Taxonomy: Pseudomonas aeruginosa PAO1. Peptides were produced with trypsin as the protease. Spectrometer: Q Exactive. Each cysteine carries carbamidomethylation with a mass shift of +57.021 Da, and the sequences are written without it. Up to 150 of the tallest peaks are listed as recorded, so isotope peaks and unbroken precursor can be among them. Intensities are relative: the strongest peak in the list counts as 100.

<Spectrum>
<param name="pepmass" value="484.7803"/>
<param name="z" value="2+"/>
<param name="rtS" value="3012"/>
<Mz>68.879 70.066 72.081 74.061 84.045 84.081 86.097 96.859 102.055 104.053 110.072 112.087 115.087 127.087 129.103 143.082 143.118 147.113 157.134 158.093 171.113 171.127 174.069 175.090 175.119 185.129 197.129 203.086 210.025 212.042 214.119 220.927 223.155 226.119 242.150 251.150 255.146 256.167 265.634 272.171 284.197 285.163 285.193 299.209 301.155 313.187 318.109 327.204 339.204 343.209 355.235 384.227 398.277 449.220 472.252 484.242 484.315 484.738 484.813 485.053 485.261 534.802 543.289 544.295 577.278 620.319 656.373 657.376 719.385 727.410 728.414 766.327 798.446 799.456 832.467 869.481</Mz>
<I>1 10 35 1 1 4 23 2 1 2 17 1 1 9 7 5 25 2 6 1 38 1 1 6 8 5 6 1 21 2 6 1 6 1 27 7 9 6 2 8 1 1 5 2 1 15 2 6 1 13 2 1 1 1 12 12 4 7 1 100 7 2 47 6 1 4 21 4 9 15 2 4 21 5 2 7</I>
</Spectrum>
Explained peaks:
- y1, 175.119
- y2, 272.171
- y3, 343.209
- y4, 472.252
- y5, 543.289
- y6, 656.373
- y7, 727.410
- y8, 798.446
- y9, 869.481
- b2, 171.113
- b3, 242.150
- b4, 313.187
- y1-NH3, 158.093
- y2-NH3, 255.146
- a2, 143.118
- a4, 285.193
- internal-AA-CO, 115.087
- internal-AA, 143.082
- internal-AI-CO, 157.134
- internal-AI, 185.129
- internal-AAA, 214.119
- internal-AAI, 256.167
- internal-AAAI, 327.204
- imm. P, 70.066
- imm. V, 72.081
- imm. E-H2O, 84.045
- imm. L/I, 86.097
- imm. E, 102.055
- imm. R-NH3, 112.087
- y5 isotope, 544.295
- y6 isotope, 657.376
- y7 isotope, 728.414
- y8 isotope, 799.456
Possible identities:
1) VAAAIAEAPR - firm
Mods: none | Share of listed intensity explained: 60% | Cleavages seen: 9 of 9 | Protein match: Flagellar glycosyl transferase, FgtA (fgtA, Q9I4N8) | Residues: 491-500 | Protein's organism: Pseudomonas aeruginosa